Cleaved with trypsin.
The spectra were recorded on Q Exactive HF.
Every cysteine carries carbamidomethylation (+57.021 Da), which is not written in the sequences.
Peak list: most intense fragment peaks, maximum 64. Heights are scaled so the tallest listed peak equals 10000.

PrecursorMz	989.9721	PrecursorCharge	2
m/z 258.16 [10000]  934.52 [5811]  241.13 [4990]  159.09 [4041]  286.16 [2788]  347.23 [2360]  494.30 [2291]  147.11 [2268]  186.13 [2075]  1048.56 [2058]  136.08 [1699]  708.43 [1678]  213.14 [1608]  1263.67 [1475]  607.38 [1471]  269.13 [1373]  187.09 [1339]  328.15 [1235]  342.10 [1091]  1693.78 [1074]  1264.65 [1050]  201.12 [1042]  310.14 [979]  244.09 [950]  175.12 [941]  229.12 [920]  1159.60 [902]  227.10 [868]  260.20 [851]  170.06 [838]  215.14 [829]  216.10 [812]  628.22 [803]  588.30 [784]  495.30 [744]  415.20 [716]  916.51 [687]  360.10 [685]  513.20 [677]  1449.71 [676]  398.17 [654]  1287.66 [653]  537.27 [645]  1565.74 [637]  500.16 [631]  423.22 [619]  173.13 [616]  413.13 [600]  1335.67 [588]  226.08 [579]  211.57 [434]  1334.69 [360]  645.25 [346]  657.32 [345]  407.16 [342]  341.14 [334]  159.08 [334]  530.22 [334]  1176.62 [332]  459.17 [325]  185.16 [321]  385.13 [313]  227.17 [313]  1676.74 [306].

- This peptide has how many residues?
  17 residues.

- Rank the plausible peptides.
  #1 WVEDDASQNPETLFSIK	0.99

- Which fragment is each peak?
  147.11 y1; 159.08 int AS; 159.09 W immonium; 173.13 int SI-CO; 201.12 int SI; 215.14 int TL; 216.10 int SQ; 227.10 int PE; 229.12 int VE; 258.16 a2; 260.20 y2; 286.16 b2; 310.14 int PET-H2O; 328.15 int PET; 341.14 int NPE; 342.10 int EDD-H2O; 347.23 y3; 360.10 int EDD; 415.20 b3; 459.17 int VEDD; 494.30 y4; 530.22 b4; 588.30 int PETLF; 607.38 y5; 645.25 b5; 708.43 y6; 916.51 y8-H2O; 934.52 y8; 1048.56 y9; 1159.60 y10-NH3; 1176.62 y10; 1263.67 y11; 1334.69 y12; 1449.71 y13; 1676.74 y15-NH3; 1693.78 y15

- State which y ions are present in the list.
  y1, y2, y3, y4, y5, y6, y8, y9, y10, y11, y12, y13 and y15.

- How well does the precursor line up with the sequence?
  Error in ppm: -1.2 (calculated m/z 989.9733).